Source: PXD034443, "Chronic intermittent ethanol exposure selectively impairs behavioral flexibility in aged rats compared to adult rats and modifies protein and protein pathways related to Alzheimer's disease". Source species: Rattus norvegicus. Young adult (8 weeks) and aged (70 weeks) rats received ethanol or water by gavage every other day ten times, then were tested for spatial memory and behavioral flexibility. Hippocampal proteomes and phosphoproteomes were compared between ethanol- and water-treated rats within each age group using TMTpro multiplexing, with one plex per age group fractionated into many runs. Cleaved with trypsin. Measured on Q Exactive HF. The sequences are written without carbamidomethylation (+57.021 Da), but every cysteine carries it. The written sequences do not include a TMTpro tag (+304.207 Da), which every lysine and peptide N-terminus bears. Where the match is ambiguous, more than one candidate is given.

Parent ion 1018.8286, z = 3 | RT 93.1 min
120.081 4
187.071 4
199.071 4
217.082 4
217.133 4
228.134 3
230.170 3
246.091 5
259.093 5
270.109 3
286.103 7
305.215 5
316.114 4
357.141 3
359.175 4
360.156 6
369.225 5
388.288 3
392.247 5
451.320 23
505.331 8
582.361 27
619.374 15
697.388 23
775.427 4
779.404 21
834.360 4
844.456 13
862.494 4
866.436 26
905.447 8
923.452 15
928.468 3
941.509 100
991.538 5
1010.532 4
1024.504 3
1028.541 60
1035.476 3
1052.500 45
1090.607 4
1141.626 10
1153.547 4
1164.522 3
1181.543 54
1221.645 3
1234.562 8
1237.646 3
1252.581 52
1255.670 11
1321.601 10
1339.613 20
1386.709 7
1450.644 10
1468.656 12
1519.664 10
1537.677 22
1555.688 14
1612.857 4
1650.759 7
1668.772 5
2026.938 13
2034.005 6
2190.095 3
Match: SLNCSGEEASESLMNLSPFDMK
ID confidence: high, 99%
Could also be: none close
Modifications: only the fixed ones
Elemental formula: C116[13C]14H210N28[15N]4O45S3
Matched intensity: 90%
Bonds covered: 21 of 21
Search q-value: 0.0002
Peak identities:
- y1, 451.32
- y2, 582.36
- y3, 697.39
- y4, 844.46
- y5, 941.51
- y6, 1028.54
- y7, 1141.63
- y8, 1255.67
- y9, 1386.71
- b1, 392.25
- b2, 505.33
- b3, 619.37
- b4, 779.40
- b5, 866.44
- b6, 923.45
- b7, 1052.50
- b8, 1181.54
- b9, 1252.58
- b10, 1339.61
- b11, 1468.66
- b12, 1555.69
- b13, 1668.77
- b16, 2026.94
- y6-H2O, 1010.53
- y14-H2O^2, 928.47
- b6-H2O, 905.45
- b7-NH3, 1035.48
- b8-NH3, 1164.52
- b9-H2O, 1234.56
- b10-H2O, 1321.60
- b11-H2O, 1450.64
- b12-H2O, 1537.68
- b13-H2O, 1650.76
- a7, 1024.50
- a8, 1153.55
- int. GE, 187.07
- int. SE-H2O, 199.07
- int. SE, 217.08
- int. LN, 228.13
- int. MN, 246.09
- int. EE, 259.09
- int. GEE, 316.11
- int. LMN, 359.18
- int. PFD, 360.16
- imm(F), 120.08
- intact tag, 305.22